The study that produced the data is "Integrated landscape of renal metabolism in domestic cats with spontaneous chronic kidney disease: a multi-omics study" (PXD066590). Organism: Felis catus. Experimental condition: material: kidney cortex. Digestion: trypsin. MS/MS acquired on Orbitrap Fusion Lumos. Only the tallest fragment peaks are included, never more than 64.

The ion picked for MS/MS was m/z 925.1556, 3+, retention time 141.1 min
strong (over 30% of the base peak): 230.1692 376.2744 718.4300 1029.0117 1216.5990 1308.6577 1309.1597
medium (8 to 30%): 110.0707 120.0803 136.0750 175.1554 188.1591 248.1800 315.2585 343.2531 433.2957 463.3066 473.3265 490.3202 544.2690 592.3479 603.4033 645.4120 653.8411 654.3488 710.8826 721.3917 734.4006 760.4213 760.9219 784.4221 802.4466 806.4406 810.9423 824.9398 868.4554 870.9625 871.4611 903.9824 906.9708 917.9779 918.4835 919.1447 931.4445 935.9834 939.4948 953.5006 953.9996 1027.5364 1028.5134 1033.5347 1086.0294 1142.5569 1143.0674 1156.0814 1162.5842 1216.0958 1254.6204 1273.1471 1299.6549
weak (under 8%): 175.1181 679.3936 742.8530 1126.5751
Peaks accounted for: y1 = 376.2744; y2 = 463.3066; y3 = 592.3479; y4 = 721.3917; y5 = 868.4554; y6 = 939.4948; y8 = 1254.6204; y9²⁺ = 806.4406; y10²⁺ = 870.9625; y13²⁺ = 1028.5134; y14²⁺ = 1086.0294; y15²⁺ = 1142.5569; y16²⁺ = 1216.0958; b1 = 343.2531; b2 = 490.3202; b3 = 603.4033; b4 = 718.4300; b7 = 1033.5347; b8 = 1162.5842; b9²⁺ = 760.4213; b10²⁺ = 824.9398; b11²⁺ = 917.9779; b12²⁺ = 953.5006; b15²⁺ = 1156.0814; a1 = 315.2585; precursor-H2O³⁺ = 919.1447; Imm-F = 120.0803; tag ion = 230.1692; b9²⁺ 13C = 760.9219; y10²⁺ 13C = 871.4611; b11²⁺ 13C = 918.4835; b12²⁺ 13C = 953.9996; y13²⁺ 13C = 1029.0117; y15²⁺ 13C = 1143.0674; y16²⁺ 13C = 1216.5990
Possible identities: {"[+229.1629]-LFLDGEEEK[+229.1629]EWAFEESK[+229.1629]": 0.99}
Formula: C119[13C]12H196N23[15N]3O39 | Calculated monoisotopic mass: 2772.4467 Da | Error: -0.6 ppm | Intensity explained: 62% | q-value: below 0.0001 | Precursor neutral mass: 2772.445 Da